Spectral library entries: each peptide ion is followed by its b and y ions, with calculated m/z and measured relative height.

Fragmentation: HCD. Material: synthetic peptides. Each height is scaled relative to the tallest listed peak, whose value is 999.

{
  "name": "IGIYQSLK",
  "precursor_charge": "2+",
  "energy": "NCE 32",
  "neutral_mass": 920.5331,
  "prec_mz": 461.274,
  "peakList": {"147.113": [70, "y1+"],"171.113": [170, "b2+"],"260.197": [40, "y2+"],"284.197": [30, "b3+"],"347.229": [200, "y3+"],"376.221": [20, "y6++"],"475.287": [120, "y4+"],"638.351": [529, "y5+"],"662.351": [20, "b6+"],"751.435": [210, "y6+"],"808.456": [999, "y7+"]}
}

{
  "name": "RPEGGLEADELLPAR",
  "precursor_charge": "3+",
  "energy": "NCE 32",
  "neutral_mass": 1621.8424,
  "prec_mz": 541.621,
  "peakList": {"172.108": [80, "y3++"],"175.119": [140, "y1+"],"228.650": [30, "y4++"],"246.156": [30, "y2+"],"254.161": [40, "b2+"],"305.669": [20, "b6++"],"343.209": [999, "y3+"],"370.190": [100, "b7++"],"383.204": [40, "b3+"],"405.709": [90, "b8++"],"440.225": [20, "b4+"],"456.293": [739, "y4+"],"463.222": [120, "b9++"],"497.247": [150, "b5+"],"527.744": [110, "b10++"],"569.377": [480, "y5+"],"584.286": [50, "b11++"],"610.331": [310, "b6+"],"698.420": [190, "y6+"],"739.373": [450, "b7+"],"810.410": [150, "b8+"],"813.446": [190, "y7+"],"884.484": [80, "y8+"],"925.437": [270, "b9+"],"1013.526": [10, "y9+"],"1054.480": [410, "b10+"],"1167.564": [120, "b11+"]}
}

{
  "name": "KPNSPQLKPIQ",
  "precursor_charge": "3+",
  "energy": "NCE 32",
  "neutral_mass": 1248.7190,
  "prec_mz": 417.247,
  "peakList": {"147.076": [912, "y1+"],"226.155": [276, "b2+"],"260.160": [103, "y2+"],"326.674": [52, "b6++"],"357.213": [654, "y3+"],"383.216": [34, "b7++"],"427.230": [999, "b4+"],"447.264": [34, "b8++"],"485.308": [276, "y4+"],"495.790": [465, "b9++"],"524.283": [241, "b5+"],"552.332": [172, "b10++"],"598.392": [207, "y5+"],"652.341": [448, "b6+"],"765.425": [689, "b7+"],"893.520": [448, "b8+"],"990.573": [17, "b9+"]}
}

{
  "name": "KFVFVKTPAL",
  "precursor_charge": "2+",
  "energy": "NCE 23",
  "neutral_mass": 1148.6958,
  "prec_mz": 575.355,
  "peakList": {"132.102": [61, "y1+"],"203.139": [30, "y2+"],"276.171": [560, "b2+"],"300.192": [848, "y3+"],"375.239": [575, "b3+"],"401.239": [287, "y4+"],"474.289": [166, "b8++"],"509.808": [726, "b9++"],"511.308": [76, "y9++"],"522.307": [257, "b4+"],"529.334": [469, "y5+"],"621.376": [530, "b5+"],"628.403": [378, "y6+"],"749.471": [197, "b6+"],"775.471": [878, "y7+"],"850.519": [500, "b7+"],"874.540": [999, "y8+"],"1018.608": [45, "b9+"],"1021.608": [878, "y9+"]}
}

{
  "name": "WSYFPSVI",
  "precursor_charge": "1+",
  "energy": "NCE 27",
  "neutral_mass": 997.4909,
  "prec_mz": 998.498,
  "peakList": {"231.170": [110, "y2+"],"274.119": [90, "b2+"],"318.202": [20, "y3+"],"415.255": [999, "y4+"],"437.182": [240, "b3+"],"562.324": [240, "y5+"],"584.250": [90, "b4+"],"681.303": [40, "b5+"],"867.404": [70, "b7+"]}
}

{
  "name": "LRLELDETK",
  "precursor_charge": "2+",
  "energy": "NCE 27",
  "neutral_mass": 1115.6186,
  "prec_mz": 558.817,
  "peakList": {"147.113": [629, "y1+"],"248.160": [799, "y2+"],"270.192": [60, "b2+"],"370.719": [30, "b6++"],"377.203": [500, "y3+"],"435.240": [60, "b7++"],"485.764": [60, "b8++"],"492.230": [90, "y4+"],"502.275": [40, "y8++"],"512.319": [180, "b4+"],"605.314": [80, "y5+"],"625.403": [130, "b5+"],"734.357": [30, "y6+"],"740.430": [999, "b6+"],"847.441": [120, "y7+"],"869.473": [989, "b7+"],"970.520": [549, "b8+"]}
}

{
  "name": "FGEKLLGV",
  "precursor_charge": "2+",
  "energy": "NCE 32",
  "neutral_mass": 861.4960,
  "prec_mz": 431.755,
  "peakList": {"118.086": [702, "y1+"],"175.108": [999, "y2+"],"205.097": [428, "b2+"],"288.192": [110, "y3+"],"334.140": [198, "b3+"],"401.276": [44, "y4+"],"462.235": [230, "b4+"],"529.371": [285, "y5+"],"575.319": [637, "b5+"],"658.413": [220, "y6+"],"688.403": [274, "b6+"],"715.435": [779, "y7+"],"745.424": [274, "b7+"]}
}

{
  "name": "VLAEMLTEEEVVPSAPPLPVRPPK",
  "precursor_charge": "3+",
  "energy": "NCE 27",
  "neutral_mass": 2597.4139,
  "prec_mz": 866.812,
  "peakList": {"213.160": [519, "b2+"],"244.166": [10, "y2+"],"284.197": [190, "b3+"],"341.218": [120, "y3+"],"347.224": [60, "y6++"],"413.239": [150, "b4+"],"452.292": [20, "y8++"],"497.319": [50, "y4+"],"500.819": [999, "y9++"],"536.337": [60, "y10++"],"544.280": [160, "b5+"],"628.380": [629, "y12++"],"657.364": [130, "b6+"],"677.914": [130, "y13++"],"693.441": [260, "y6+"],"727.448": [30, "y14++"],"758.412": [40, "b7+"],"806.525": [20, "y7+"],"856.491": [130, "y16++"],"887.454": [30, "b8+"],"903.577": [180, "y8+"],"921.012": [180, "y17++"],"971.536": [490, "y18++"],"1000.630": [609, "y9+"],"1016.497": [50, "b9+"],"1028.078": [350, "y19++"],"1071.667": [50, "y10+"],"1093.598": [230, "y20++"],"1145.539": [140, "b10+"],"1158.119": [220, "y21++"],"1193.638": [589, "y22++"],"1244.608": [130, "b11+"],"1250.180": [40, "y23++"],"1255.752": [609, "y12+"],"1343.676": [40, "b12+"],"1354.821": [60, "y13+"],"1453.889": [20, "y14+"]}
}

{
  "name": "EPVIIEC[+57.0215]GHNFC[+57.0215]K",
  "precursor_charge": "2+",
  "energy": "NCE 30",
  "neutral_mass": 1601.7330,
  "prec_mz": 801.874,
  "peakList": {"147.113": [80, "y1+"],"227.103": [90, "b2+"],"307.143": [210, "y2+"],"326.171": [180, "b3+"],"439.255": [170, "b4+"],"454.212": [100, "y3+"],"461.687": [30, "y7++"],"526.208": [60, "y8++"],"552.339": [60, "b5+"],"568.255": [240, "y4+"],"582.750": [180, "y9++"],"639.292": [240, "y10++"],"688.826": [70, "y11++"],"705.314": [130, "y5+"],"737.352": [110, "y12++"],"762.335": [260, "y6+"],"922.366": [529, "y7+"],"1035.493": [10, "b9+"],"1051.408": [909, "y8+"],"1149.536": [40, "b10+"],"1164.492": [999, "y9+"],"1277.577": [400, "y10+"],"1296.604": [10, "b11+"],"1376.645": [110, "y11+"]}
}